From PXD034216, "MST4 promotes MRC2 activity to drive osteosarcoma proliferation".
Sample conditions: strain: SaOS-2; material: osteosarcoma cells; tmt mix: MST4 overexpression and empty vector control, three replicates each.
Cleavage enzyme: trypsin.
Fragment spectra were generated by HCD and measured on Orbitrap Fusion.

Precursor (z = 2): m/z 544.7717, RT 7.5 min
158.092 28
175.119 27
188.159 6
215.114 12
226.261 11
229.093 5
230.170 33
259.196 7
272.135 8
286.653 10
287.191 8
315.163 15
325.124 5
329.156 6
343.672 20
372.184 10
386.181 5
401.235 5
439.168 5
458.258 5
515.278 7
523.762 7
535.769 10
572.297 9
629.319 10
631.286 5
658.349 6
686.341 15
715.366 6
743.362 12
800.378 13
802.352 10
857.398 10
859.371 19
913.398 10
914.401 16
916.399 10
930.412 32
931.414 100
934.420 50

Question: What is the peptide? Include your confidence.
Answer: (tmt)-GGGGGGGGGGGGR
Conf.: near certain, 99%
Other possibilities: nothing close

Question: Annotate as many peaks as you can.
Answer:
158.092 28 y(1)-NH3
175.119 27 y(1)
188.159 6 none
215.114 12 y(2)-NH3
226.261 11 none
229.093 5 GGGG internal
230.170 33 intact tag
259.196 7 a(1)
272.135 8 y(3)-NH3
286.653 10 none
287.191 8 b(1)
315.163 15 none
325.124 5 none
329.156 6 y(4)-NH3
343.672 20 none
372.184 10 none
386.181 5 y(5)-NH3
401.235 5 b(3)
439.168 5 none
458.258 5 b(4)
515.278 7 b(5)
523.762 7 none
535.769 10 parent-H2O^2
572.297 9 b(6)
629.319 10 b(7)
631.286 5 y(9)
658.349 6 a(8)
686.341 15 b(8)
715.366 6 a(9)
743.362 12 b(9)
800.378 13 b(10)
802.352 10 y(12)
857.398 10 b(11)
859.371 19 none
913.398 10 none
914.401 16 none
916.399 10 none
930.412 32 none
931.414 100 none
934.420 50 none

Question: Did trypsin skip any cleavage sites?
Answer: Missed sites: 0.